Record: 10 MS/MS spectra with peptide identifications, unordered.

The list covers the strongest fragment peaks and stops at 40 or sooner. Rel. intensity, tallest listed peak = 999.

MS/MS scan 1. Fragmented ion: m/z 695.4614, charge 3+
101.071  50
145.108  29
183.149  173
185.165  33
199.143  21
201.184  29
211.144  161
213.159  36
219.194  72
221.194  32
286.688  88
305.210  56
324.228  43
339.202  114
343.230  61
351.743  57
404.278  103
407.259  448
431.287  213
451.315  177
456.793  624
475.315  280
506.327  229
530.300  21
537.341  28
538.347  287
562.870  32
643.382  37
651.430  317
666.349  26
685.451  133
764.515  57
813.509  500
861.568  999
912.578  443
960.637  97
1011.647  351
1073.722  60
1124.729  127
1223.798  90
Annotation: [(101.071, "immonium Q"), (183.149, "int PL-CO"), (185.165, "int VI-CO"), (199.143, "int VV"), (211.144, "int PL"), (213.159, "int VI"), (305.210, "whole tag"), (324.228, "int PII"), (339.202, "int PLQ"), (404.278, "b1"), (431.287, "y5++"), (451.315, "y1"), (475.315, "b2"), (537.341, "int PLQVV"), (538.347, "y2"), (651.430, "y3"), (685.451, "b4"), (764.515, "y4"), (813.509, "b5"), (861.568, "y5"), (912.578, "b6"), (960.637, "y6"), (1011.647, "b7"), (1073.722, "y7"), (1124.729, "b8"), (1223.798, "b9")]
Suggested sequence: [iTRAQ8plex]-VAPLQVVIVPIISK[iTRAQ8plex]
Estimated probability: 99%

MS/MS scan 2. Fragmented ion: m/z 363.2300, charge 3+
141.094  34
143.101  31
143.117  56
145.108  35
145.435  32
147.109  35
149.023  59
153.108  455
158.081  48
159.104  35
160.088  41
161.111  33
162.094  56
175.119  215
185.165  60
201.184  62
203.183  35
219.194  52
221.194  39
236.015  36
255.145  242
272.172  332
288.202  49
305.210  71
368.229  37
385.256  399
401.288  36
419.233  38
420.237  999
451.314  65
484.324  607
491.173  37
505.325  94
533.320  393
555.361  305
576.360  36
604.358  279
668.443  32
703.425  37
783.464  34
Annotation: [(175.119, "y1"), (255.145, "y2-NH3"), (272.172, "y2"), (305.210, "whole tag"), (368.229, "y3-NH3"), (385.256, "y3"), (420.237, "b1"), (484.324, "y4"), (505.325, "a2"), (533.320, "b2"), (555.361, "y5"), (576.360, "a3"), (604.358, "b3"), (668.443, "y6"), (703.425, "b4")]
Suggested sequence: [iTRAQ8plex]-DLAVLPR
Estimated probability: 99%

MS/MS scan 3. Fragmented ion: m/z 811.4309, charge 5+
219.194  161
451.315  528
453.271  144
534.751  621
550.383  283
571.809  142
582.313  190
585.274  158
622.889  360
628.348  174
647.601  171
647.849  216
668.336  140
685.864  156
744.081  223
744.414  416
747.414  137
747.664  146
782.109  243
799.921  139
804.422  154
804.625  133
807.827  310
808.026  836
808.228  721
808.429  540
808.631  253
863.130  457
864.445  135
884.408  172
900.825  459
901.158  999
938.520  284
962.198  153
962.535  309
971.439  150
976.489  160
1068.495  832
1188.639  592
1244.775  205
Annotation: [(534.751, "y10++"), (571.809, "b8++"), (585.274, "y11++"), (628.348, "b9++"), (668.336, "y6"), (685.864, "b10++"), (744.081, "b15+++"), (744.414, "b15+++ M+1"), (799.921, "b12++"), (807.827, "p-H2O^5"), (808.026, "p-NH3^5"), (808.228, "p-NH3^5 M+1"), (808.429, "p-NH3^5 M+2"), (808.631, "p-NH3^5 M+3"), (863.130, "b18+++"), (884.408, "y8"), (900.825, "b19+++"), (901.158, "b19+++ M+1"), (938.520, "b20+++"), (962.198, "b21+++"), (962.535, "b21+++ M+1"), (971.439, "y9"), (1068.495, "y10")]
Suggested sequence: [iTRAQ8plex]-TVVTDHNAIDLDQAK[iTRAQ8plex]IEDLLATPSTDTFSSAR
Estimated probability: 90%

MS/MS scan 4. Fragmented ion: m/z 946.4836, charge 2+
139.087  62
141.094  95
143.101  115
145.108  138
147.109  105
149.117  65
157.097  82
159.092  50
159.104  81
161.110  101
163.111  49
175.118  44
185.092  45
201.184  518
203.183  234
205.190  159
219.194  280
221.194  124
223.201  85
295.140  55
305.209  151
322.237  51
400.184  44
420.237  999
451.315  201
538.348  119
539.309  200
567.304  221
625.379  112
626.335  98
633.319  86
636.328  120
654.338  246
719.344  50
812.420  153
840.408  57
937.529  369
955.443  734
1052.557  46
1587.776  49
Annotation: [(157.097, "int PS-CO"), (159.092, "immonium W"), (185.092, "int PS"), (305.209, "whole tag"), (400.184, "int PSQS"), (420.237, "b1"), (451.315, "y1"), (538.348, "y2"), (539.309, "a2"), (567.304, "b2"), (625.379, "y3"), (626.335, "a3"), (636.328, "b3-H2O"), (654.338, "b3"), (812.420, "a4"), (840.408, "b4"), (937.529, "y6"), (955.443, "b5"), (1052.557, "y7")]
Suggested sequence: [iTRAQ8plex]-DFSWDPSQSSK[iTRAQ8plex]
Estimated probability: 99%

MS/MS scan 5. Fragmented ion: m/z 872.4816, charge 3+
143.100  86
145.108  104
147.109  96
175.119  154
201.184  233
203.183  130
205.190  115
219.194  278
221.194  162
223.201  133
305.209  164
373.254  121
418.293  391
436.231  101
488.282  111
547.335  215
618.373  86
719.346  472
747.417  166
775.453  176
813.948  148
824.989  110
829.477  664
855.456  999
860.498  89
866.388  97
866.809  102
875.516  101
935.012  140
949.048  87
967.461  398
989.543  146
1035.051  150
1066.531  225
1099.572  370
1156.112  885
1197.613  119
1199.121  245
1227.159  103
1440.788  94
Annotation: [(175.119, "y1"), (418.293, "b1"), (436.231, "y3"), (547.335, "b2"), (618.373, "b3"), (719.346, "y6"), (747.417, "b4"), (775.453, "b9++"), (813.948, "y12++"), (824.989, "b10++"), (860.498, "b5"), (866.809, "p-NH3+++"), (875.516, "b11++"), (935.012, "y14++"), (949.048, "b12++"), (967.461, "y8"), (989.543, "b6"), (1035.051, "y16++"), (1066.531, "y9"), (1099.572, "y17++")]
Suggested sequence: [iTRAQ8plex]-IEAELEAGK[iTRAQ8plex]VTFPGENFR
Estimated probability: 99%

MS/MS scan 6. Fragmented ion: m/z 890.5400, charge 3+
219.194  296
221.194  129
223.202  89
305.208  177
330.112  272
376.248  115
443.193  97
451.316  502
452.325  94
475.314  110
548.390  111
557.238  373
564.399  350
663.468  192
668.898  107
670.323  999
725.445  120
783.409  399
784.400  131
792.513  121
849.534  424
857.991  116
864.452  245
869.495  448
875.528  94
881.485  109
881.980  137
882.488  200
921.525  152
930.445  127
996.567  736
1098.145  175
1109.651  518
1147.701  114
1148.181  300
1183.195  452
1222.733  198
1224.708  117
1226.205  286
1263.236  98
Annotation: [(376.248, "b1"), (451.316, "y1"), (475.314, "b2"), (548.390, "y4++"), (921.525, "b6"), (1098.145, "y14++"), (1147.701, "y15++")]
Suggested sequence: [iTRAQ8plex]-AVVEAFPLQAEDIVK[iTRAQ8plex]K[iTRAQ8plex]
Estimated probability: 90%

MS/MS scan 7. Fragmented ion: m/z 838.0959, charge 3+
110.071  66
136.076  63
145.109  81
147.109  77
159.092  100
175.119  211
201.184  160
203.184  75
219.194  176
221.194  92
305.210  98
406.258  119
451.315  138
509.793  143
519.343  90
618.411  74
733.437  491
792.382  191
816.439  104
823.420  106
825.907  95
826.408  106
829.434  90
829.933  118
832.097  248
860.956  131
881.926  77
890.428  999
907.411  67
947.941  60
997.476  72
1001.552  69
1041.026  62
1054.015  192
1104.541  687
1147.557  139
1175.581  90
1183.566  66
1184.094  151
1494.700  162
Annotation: [(159.092, "immonium W"), (175.119, "y1"), (305.210, "whole tag"), (406.258, "b1"), (509.793, "b6++"), (519.343, "b2"), (618.411, "b3"), (733.437, "b4"), (792.382, "y6"), (825.907, "y13++"), (826.408, "y13++ M+1"), (832.097, "p-H2O+++"), (860.956, "b12++"), (890.428, "y14++"), (907.411, "y7"), (947.941, "y15++"), (997.476, "y16++"), (1001.552, "b6-NH3"), (1041.026, "b15++"), (1054.015, "y17++"), (1494.700, "y12")]
Suggested sequence: [iTRAQ8plex]-TLVDERPLTFEDC[Carbamidomethyl]VTWAR
Estimated probability: 99%

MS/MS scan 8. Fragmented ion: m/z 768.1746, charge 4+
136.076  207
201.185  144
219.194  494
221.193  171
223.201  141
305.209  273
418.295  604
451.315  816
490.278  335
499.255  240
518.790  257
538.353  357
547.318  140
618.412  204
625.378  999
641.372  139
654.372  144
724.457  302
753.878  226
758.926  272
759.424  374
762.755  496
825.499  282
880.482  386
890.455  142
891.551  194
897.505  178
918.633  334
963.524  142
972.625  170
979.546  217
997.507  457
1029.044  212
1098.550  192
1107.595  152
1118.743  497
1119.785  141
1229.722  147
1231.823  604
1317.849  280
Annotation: [(136.076, "immonium Y"), (305.209, "whole tag"), (451.315, "y1"), (538.353, "y2"), (625.378, "y3"), (724.457, "y4"), (825.499, "y5"), (880.482, "b6"), (979.546, "b7"), (1107.595, "b9")]
Suggested sequence: [iTRAQ8plex]-GLSGFNVGASYTAGPLFTSLTVSSK[iTRAQ8plex]
Estimated probability: 90%

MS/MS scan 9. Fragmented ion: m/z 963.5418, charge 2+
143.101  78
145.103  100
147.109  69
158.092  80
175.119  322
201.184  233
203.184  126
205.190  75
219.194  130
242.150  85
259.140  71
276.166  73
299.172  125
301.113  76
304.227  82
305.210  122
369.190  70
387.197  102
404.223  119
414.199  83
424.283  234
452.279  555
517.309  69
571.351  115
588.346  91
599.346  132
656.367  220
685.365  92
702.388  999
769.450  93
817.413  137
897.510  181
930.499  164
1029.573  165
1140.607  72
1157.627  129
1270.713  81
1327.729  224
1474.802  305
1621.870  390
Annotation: [(158.092, "y1-NH3"), (175.119, "y1"), (242.150, "int LQ"), (259.140, "y2-NH3"), (276.166, "y2"), (299.172, "int GLQ"), (301.113, "int DNA"), (305.210, "whole tag"), (387.197, "y3-NH3"), (404.223, "y3"), (414.199, "int LDNA"), (424.283, "a1"), (452.279, "b1"), (517.309, "y4"), (571.351, "a2"), (588.346, "y5"), (599.346, "b2"), (656.367, "b3"), (685.365, "y6-NH3"), (702.388, "y6"), (769.450, "b4"), (817.413, "y7"), (897.510, "b5"), (930.499, "y8"), (1029.573, "y9"), (1140.607, "y10-NH3"), (1157.627, "y10"), (1270.713, "y11"), (1327.729, "y12"), (1474.802, "y13")]
Suggested sequence: [iTRAQ8plex]-FFGLQVLDNAIQTR
Estimated probability: 99%

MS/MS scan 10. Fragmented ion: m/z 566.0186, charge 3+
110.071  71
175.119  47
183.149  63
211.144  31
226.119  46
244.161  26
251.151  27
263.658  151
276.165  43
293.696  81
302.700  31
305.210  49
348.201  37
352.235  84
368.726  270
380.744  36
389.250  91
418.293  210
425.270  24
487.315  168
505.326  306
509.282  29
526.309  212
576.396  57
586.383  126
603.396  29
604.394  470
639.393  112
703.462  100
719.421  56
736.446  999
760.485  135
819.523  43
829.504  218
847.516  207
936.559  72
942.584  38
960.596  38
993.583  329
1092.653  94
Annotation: [(110.071, "immonium H"), (175.119, "y1"), (183.149, "int LP-CO"), (211.144, "int LP"), (251.151, "int LH"), (263.658, "y4++"), (276.165, "y2"), (305.210, "whole tag"), (348.201, "int PLH"), (368.726, "y6++"), (389.250, "y3"), (418.293, "b1"), (425.270, "y7++"), (487.315, "b2-H2O"), (505.326, "b2"), (509.282, "y4-NH3"), (526.309, "y4"), (576.396, "a3"), (586.383, "b3-H2O"), (604.394, "b3"), (639.393, "y5"), (703.462, "b4"), (719.421, "y6-NH3"), (736.446, "y6"), (760.485, "b5"), (819.523, "a6"), (829.504, "b6-H2O"), (847.516, "b6"), (936.559, "y8"), (942.584, "b7-H2O"), (960.596, "b7"), (993.583, "y9"), (1092.653, "y10")]
Suggested sequence: [iTRAQ8plex]-ISVVGSLPLHLTR
Estimated probability: 99%

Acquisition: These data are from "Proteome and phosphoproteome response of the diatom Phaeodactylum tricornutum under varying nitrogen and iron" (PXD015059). Species of origin: Phaeodactylum tricornutum. For digestion, trypsin was used. Analysis was carried out on LTQ Orbitrap Velos.